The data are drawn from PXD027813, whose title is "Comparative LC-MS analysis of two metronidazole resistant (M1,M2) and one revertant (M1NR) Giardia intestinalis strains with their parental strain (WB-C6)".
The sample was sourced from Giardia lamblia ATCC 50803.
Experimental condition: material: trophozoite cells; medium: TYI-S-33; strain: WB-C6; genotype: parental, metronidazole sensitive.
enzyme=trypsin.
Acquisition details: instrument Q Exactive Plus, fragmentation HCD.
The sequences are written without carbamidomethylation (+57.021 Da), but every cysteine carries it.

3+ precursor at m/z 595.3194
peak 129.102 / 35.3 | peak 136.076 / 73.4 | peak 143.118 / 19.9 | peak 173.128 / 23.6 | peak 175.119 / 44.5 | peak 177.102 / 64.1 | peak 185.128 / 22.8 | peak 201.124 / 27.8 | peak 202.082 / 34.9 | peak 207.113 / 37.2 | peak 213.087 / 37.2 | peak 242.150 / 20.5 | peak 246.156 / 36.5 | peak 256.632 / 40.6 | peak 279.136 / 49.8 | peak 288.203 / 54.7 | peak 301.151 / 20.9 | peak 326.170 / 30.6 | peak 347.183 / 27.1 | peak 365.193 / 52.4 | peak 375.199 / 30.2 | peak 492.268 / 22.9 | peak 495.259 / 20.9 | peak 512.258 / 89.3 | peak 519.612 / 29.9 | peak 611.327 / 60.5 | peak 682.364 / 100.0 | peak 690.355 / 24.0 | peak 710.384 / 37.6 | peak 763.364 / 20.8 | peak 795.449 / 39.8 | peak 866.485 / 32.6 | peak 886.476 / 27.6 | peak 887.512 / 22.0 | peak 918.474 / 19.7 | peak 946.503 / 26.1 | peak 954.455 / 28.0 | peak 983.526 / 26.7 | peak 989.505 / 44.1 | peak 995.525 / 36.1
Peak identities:
175.119	y1 +R
246.156	y2 +A
375.199	y3 +E
512.258	y4 +H
256.632	y4²⁺
611.327	y5 +V
682.364	y6 +A
795.449	y7 +L
866.485	y8 +A
995.525	y9 +E
710.384	y13²⁺
519.612	y14³⁺ +H
365.193	b3 +LNH
690.355	b6 +PDI
918.474	b8 +VE
989.505	b9 +A
495.259	b9²⁺
347.183	b3-H2O
185.128	internal AL
213.087	internal PD
326.170	internal PDI
ID: LNHPDIVEALAVHEAR (prob. 0.99)
Modifications: none
Molecular formula: C78H126N24O24
Monoisotopic mass: 1782.9377 Da
Matched intensity: 57%
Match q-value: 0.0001
Stretches of unproven order: L1-N2, P4-I6